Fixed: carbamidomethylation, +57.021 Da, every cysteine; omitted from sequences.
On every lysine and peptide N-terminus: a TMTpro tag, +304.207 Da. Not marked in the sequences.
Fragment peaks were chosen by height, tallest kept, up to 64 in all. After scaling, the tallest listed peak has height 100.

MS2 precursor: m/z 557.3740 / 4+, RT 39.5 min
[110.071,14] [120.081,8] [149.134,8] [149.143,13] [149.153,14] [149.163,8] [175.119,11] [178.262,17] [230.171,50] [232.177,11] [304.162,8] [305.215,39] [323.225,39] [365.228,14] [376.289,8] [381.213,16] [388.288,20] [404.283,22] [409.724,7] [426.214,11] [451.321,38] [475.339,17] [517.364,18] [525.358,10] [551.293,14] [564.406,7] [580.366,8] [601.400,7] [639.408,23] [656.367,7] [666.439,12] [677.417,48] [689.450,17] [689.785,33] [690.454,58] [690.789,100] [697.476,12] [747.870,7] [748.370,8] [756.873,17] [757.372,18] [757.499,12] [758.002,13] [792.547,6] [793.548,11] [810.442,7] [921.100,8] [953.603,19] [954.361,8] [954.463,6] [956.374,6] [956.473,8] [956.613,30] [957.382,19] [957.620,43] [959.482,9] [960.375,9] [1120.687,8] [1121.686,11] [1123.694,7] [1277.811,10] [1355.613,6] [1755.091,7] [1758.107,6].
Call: VLKPAKPEK, probability 0.99
Modified residues: only the fixed ones
Formula: C79[13C]28H184N16[15N]8O24
Intensity explained: 21%
Bond coverage: 6 of 8
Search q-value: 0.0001
From protein: ATP-binding cassette sub-family F member 1 (Abcf1, Q6P542)
Residues: 149-157
Organism: Mus musculus
Peak annotations:
305.215,cleaved tag
376.289,a1
404.283,b1
451.321,y1
475.339,b3++
517.364,b2
580.366,y2
639.408,y6++
677.417,y3
1277.811,y6

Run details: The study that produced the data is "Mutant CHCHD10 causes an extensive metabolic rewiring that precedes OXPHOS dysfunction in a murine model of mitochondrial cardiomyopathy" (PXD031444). The specimen is from Mus musculus. Sample conditions: material: heart. Proteolysis: trypsin. Precursors were fragmented using HCD; instrument: Orbitrap Fusion Lumos.